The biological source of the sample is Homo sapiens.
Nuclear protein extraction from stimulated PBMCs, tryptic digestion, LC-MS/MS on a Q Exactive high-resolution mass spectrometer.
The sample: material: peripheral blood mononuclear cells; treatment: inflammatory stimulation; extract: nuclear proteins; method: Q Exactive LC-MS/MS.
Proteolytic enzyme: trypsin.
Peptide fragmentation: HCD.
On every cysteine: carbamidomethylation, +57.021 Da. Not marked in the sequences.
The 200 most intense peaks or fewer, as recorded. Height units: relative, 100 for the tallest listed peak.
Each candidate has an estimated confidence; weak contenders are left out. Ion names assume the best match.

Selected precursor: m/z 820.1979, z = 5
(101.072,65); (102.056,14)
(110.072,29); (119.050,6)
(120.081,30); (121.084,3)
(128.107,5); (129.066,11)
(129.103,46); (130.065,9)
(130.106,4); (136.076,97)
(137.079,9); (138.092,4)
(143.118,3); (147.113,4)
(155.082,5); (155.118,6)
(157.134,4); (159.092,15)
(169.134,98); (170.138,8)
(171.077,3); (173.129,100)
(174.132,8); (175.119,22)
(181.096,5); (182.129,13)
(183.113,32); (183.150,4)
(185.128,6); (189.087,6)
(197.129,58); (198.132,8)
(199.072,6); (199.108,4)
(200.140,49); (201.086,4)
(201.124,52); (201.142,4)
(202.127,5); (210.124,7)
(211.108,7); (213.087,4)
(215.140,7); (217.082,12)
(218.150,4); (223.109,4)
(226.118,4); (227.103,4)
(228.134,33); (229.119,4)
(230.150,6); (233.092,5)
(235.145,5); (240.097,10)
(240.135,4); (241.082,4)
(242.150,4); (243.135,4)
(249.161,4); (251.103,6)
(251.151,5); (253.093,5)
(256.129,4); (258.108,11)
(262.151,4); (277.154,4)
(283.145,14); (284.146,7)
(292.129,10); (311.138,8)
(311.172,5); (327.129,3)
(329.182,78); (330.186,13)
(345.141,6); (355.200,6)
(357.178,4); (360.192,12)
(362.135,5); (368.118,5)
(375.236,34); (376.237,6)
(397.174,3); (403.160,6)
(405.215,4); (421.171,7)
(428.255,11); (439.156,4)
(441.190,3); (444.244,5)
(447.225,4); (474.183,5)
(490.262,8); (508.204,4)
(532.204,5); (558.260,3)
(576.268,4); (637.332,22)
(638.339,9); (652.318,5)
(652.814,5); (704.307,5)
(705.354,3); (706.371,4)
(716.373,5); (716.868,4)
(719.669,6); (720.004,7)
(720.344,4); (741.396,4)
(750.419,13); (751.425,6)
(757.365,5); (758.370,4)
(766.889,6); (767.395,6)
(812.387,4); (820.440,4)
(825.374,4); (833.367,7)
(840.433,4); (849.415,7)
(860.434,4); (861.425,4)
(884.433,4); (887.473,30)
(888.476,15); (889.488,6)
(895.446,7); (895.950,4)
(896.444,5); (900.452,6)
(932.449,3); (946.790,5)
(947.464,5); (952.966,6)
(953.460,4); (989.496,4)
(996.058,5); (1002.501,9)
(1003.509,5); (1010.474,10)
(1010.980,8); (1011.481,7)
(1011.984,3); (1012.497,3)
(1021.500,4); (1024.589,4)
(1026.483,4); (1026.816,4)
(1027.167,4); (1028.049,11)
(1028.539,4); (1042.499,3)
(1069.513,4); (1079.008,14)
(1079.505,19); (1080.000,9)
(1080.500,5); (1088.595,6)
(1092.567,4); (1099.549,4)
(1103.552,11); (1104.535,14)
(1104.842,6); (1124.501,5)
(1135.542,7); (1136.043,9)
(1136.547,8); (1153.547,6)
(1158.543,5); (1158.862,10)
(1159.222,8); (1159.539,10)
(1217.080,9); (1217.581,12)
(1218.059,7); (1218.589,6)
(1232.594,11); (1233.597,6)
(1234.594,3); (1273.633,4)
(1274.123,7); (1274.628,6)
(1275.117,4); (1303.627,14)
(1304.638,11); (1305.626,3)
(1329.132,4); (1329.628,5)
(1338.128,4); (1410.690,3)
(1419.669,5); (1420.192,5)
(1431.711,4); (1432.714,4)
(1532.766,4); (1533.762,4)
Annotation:
- imm. Q, 101.072
- imm. E, 102.056
- imm. H, 110.072
- imm. F, 120.081
- imm. F 13C, 121.084
- imm. Y, 136.076
- imm. Y 13C, 137.079
- imm. W, 159.092
- VP-28 internal, 169.134
- VP-28 internal 13C, 170.138
- a2, 173.129
- a2 13C, 174.132
- y1, 175.119
- b2-18, 183.113
- SE-28 internal, 189.087
- VP internal, 197.129
- VP internal 13C, 198.132
- SE-18 internal, 199.072
- KA internal, 200.140
- AE internal, 201.086
- b2, 201.124
- KA internal 13C, 201.142
- b2 13C, 202.127
- SE internal, 217.082
- YS-28 internal, 223.109
- VQ internal, 228.134
- DL internal, 229.119
- TK internal, 230.150
- YS-18 internal, 233.092
- EQ-18 internal, 240.097
- QL internal, 242.150
- LY-28 internal, 249.161
- YS internal, 251.103
- LH internal, 251.151
- HD internal, 253.093
- EQ internal, 258.108
- y2, 262.151
- LY internal, 277.154
- YQ internal, 292.129
- b3-18, 311.172
- SEQ-18 internal, 327.129
- b3, 329.182
- b3 13C, 330.186
- SEQ internal, 345.141
- PVY internal, 360.192
- HDD internal, 368.118
- y3, 375.236
- y3 13C, 376.237
- QEY-18 internal, 403.160
- YQL internal, 405.215
- QEY internal, 421.171
- b4, 428.255
- HDDA internal, 439.156
- y7^2, 444.244
- PVYS internal, 447.225
- SEQE internal, 474.183
- y4, 490.262
- YSEQ internal, 508.204
- PVYSE internal, 576.268
- y5, 637.332
- y5 13C, 638.339
- y11^2, 652.318
- y11^2 13C, 652.814
- y12^2, 716.373
- y18^3, 719.669
- y18^3 13C, 720.004
- y18^3 13C2, 720.344
- y6, 750.419
- y6 13C, 751.425
- y19^3, 757.365
- y13^2, 766.889
- y13^2 13C, 767.395
- y21^3, 849.415
- y7, 887.473
- y7 13C, 888.476
- y15^2, 895.446
- y15^2 13C, 895.950
- y16^2, 952.966
- y16^2 13C, 953.460
- y8, 1002.501
- y8 13C, 1003.509
- y17^2, 1010.474
- y17^2 13C, 1010.980
- y17^2 13C2, 1011.481
- y17^2 13C3, 1011.984
- y18^2, 1079.008
- y18^2 13C, 1079.505
- y18^2 13C2, 1080.000
- y18^2 13C3, 1080.500
- y9, 1103.552
- y19^2, 1135.542
- y19^2 13C, 1136.043
- y19^2 13C2, 1136.547
- y28^3, 1158.543
- y20^2, 1217.080
- y20^2 13C, 1217.581
- y10, 1232.594
- y10 13C, 1233.597
- y10 13C2, 1234.594
- y21^2, 1273.633
- y11, 1303.627
- y11 13C, 1304.638
- y22-17^2, 1329.132
- y22-17^2 13C, 1329.628
- y12, 1431.711
- y12 13C, 1432.714
- y13, 1532.766
- y13 13C, 1533.762
Plausible peptides:
1. TVQVPVYSEQEYQLYLHDDAWTKAETDHLFDLSR (high, 99%)
Calculated monoisotopic mass: 4095.9490 Da
Precursor mass error: +1.0 ppm
Share of listed intensity explained: 74%
Cleavages seen: 24 of 33
Source protein: DNA methyltransferase 1-associated protein 1 (DMAP1, Q9NPF5)
Location: 132-165
Organism: Homo sapiens
Precursor neutral mass: 4095.953 Da